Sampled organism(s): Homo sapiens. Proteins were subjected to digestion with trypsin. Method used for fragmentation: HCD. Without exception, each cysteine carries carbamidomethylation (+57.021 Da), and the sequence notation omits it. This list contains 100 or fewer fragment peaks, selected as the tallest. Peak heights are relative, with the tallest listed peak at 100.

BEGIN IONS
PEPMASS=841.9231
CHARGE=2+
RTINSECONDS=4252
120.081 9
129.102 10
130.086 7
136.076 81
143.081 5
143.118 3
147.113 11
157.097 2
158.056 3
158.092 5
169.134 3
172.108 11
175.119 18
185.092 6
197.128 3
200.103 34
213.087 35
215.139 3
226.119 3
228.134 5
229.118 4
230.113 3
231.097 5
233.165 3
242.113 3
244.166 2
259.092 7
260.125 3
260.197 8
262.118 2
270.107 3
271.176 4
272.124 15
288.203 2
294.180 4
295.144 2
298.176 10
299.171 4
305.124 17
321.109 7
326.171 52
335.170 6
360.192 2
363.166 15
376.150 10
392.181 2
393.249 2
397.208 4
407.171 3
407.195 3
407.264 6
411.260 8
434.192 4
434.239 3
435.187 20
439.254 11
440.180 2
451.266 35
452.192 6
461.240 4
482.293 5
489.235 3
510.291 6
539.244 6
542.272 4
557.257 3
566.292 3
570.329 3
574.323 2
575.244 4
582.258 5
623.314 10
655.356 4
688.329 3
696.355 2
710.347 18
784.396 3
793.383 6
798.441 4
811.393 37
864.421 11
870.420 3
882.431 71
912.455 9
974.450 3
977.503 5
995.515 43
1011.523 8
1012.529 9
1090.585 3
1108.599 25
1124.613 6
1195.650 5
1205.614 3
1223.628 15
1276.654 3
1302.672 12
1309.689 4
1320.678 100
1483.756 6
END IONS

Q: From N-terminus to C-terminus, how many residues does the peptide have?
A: Residues: 15.

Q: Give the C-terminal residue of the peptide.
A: Arginine, symbol R.

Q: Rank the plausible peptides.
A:
#1 [Carbamyl]-GVYPDLLATSGDYLR (99%)

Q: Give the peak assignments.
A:
136.076	imm Y
158.092	y1-NH3
172.108	a2
175.119	y1
185.092	internal PD-CO
200.103	b2
213.087	internal PD
229.118	internal DL
242.113	internal ATS-H2O
260.125	internal ATS
271.176	y2-NH3
288.203	y2
326.171	internal PDL
335.170	a3
360.192	internal VYP
363.166	b3
376.150	internal YPD
392.181	internal DYL
434.239	y3-NH3
439.254	internal PDLL
451.266	y3
489.235	internal YPDL
510.291	internal PDLLA
566.292	y4
575.244	b5
623.314	y5
688.329	b6
710.347	y6
793.383	y7-H2O
811.393	y7
864.421	y8-H2O
882.431	y8
977.503	y9-H2O
995.515	y9
1090.585	y10-H2O
1108.599	y10
1205.614	y11-H2O
1223.628	y11
1302.672	y12-H2O
1320.678	y12

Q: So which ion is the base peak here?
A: m/z 1320.678 is due to y12, that is, the last 12 residues (PDLLATSGDYLR), charge 1+.

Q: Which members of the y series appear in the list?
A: y1, y2, y3, y4, y5, y6, y7, y8, y9, y10, y11 and y12.